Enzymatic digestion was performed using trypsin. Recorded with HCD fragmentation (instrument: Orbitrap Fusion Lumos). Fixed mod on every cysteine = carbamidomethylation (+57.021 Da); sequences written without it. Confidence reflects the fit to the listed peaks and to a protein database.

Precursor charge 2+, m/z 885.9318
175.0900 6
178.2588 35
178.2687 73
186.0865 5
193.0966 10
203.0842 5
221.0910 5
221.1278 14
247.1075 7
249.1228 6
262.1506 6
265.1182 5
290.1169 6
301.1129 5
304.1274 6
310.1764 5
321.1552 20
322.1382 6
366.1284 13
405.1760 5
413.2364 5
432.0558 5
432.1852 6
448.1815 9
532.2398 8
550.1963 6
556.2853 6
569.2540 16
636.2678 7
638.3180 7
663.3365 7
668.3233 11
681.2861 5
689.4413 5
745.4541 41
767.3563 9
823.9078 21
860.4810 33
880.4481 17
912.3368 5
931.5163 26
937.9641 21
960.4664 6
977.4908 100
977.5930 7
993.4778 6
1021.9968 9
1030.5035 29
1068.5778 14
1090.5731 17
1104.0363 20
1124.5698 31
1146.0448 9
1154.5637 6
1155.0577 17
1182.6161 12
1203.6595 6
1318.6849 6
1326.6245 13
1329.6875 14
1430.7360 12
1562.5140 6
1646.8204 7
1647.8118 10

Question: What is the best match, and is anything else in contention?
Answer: AMSYDLLPIENDVYK
Probability: 0.99
Alternatives: none found

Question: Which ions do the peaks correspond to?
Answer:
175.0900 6 a2
178.2588 35 ?
178.2687 73 ?
186.0865 5 ?
193.0966 10 ?
203.0842 5 b2
221.0910 5 ?
221.1278 14 ?
247.1075 7 ?
249.1228 6 ?
262.1506 6 ?
265.1182 5 ?
290.1169 6 b3
301.1129 5 ?
304.1274 6 ?
310.1764 5 y2
321.1552 20 ?
322.1382 6 ?
366.1284 13 internal-SYD
405.1760 5 ?
413.2364 5 ?
432.0558 5 ?
432.1852 6 ?
448.1815 9 ?
532.2398 8 ?
550.1963 6 b5-H2O
556.2853 6 ?
569.2540 16 internal-PIEND
636.2678 7 ?
638.3180 7 y5
663.3365 7 ?
668.3233 11 internal-PIENDV
681.2861 5 b6
689.4413 5 ?
745.4541 41 ?
767.3563 9 y6
823.9078 21 ?
860.4810 33 ?
880.4481 17 y7
912.3368 5 ?
931.5163 26 ?
937.9641 21 ?
960.4664 6 y8-NH3
977.4908 100 y8
977.5930 7 ?
993.4778 6 ?
1021.9968 9 ?
1030.5035 29 ?
1068.5778 14 ?
1090.5731 17 y9
1104.0363 20 ?
1124.5698 31 ?
1146.0448 9 ?
1154.5637 6 ?
1155.0577 17 ?
1182.6161 12 ?
1203.6595 6 y10
1318.6849 6 y11
1326.6245 13 ?
1329.6875 14 ?
1430.7360 12 ?
1562.5140 6 ?
1646.8204 7 ?
1647.8118 10 ?

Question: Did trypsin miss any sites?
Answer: None.

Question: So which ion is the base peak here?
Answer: Peak m/z 977.4908 -> y8: the last 8 residues (PIENDVYK), charge 1+.

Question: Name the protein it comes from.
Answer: Syntaxin-binding protein 1 (STXBP1, A0A096P203, Papio anubis), residues 251 to 265.

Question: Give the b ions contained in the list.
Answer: b2, b3 and b6.